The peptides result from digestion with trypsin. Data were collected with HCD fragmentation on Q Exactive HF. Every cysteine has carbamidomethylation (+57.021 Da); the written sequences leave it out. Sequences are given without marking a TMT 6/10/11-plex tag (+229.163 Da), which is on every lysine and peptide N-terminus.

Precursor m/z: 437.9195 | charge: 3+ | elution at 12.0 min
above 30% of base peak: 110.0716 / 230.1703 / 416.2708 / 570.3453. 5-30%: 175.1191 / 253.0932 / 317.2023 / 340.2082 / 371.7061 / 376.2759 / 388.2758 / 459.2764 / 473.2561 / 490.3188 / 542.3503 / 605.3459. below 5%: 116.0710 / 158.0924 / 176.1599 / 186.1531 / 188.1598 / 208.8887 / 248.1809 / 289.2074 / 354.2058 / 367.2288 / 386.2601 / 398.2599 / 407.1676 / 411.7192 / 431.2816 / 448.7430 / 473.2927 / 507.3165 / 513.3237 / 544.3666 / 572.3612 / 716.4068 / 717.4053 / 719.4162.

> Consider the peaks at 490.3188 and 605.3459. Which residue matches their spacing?
The observed gap, 115.0271, agrees with the residue mass of aspartate (D), 115.0269.

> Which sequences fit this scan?
SVPGHDNK (confident)

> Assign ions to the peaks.
110.0716 is imm H; 230.1703 is intact tag; 253.0932 is int(HD); 289.2074 is a1; 317.2023 is b1; 354.2058 is b5²⁺; 371.7061 is y4²⁺; 376.2759 is y1; 388.2758 is a2; 398.2599 is b2-H2O; 407.1676 is int(PGHD); 411.7192 is b6²⁺; 416.2708 is b2; 448.7430 is y6²⁺; 473.2927 is y2-NH3; 490.3188 is y2; 513.3237 is b3; 542.3503 is a4; 570.3453 is b4; 605.3459 is y3

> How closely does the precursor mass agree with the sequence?
Using the theoretical m/z of 437.9189, one obtains an error of +1.4 ppm.